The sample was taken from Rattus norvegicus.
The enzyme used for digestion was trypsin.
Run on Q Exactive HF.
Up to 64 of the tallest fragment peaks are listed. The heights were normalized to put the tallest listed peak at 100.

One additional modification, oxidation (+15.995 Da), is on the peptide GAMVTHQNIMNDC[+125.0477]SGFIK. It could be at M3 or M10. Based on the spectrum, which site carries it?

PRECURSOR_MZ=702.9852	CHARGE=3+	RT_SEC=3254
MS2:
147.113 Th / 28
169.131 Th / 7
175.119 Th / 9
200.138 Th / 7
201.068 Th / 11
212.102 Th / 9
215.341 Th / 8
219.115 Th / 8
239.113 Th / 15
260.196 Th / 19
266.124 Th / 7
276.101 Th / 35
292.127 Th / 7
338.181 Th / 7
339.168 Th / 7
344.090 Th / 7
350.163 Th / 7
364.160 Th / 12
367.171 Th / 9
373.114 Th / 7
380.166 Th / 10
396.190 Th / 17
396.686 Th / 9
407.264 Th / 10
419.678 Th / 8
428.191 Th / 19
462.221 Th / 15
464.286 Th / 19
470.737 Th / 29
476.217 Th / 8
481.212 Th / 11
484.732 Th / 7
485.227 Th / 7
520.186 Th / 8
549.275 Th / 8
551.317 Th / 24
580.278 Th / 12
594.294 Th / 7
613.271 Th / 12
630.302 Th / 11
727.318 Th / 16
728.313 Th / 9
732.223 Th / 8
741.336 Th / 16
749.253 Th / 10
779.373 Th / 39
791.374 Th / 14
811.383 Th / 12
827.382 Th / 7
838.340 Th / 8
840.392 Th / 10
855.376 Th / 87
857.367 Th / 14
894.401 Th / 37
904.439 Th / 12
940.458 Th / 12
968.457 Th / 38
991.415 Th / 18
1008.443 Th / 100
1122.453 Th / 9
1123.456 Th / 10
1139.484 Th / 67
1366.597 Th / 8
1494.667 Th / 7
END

The site is M3, that is, GAM[+15.9949]VTHQNIMNDC[+125.0477]SGFIK. b8 at 855.376, b9 at 968.457 and y9 at 1139.484 can be explained by M3 but not by M10.

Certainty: confident, 99%
Peak assignments: y1 (147.113), y2 (260.196), y3 (407.264), y4 (464.286), y5 (551.317), y6 (779.373), y7 (894.401), y8 (1008.443), y9 (1139.484), y11 (1366.597), y12 (1494.667), b3 (276.101), b5 (476.217), b6 (613.271), b7 (741.336), b8 (855.376), b8^2 (428.191), b9 (968.457), b9^2 (484.732), y8-NH3 (991.415), y9-NH3 (1122.453), b3-CH4SO (212.102), b6-CH4SO (549.275), b8-CH4SO (791.374), b8-NH3^2 (419.678), a8 (827.382), a9 (940.458), int TH (239.113), int HQ (266.124), int SGF (292.127), int VTH (338.181), int DC[+125.0477] (344.090), int THQ (367.171), int C[+125.0477]SG (373.114), int HQN (380.166), int THQN (481.212), int C[+125.0477]SGF (520.186), y9-NH3 isotope (1123.456)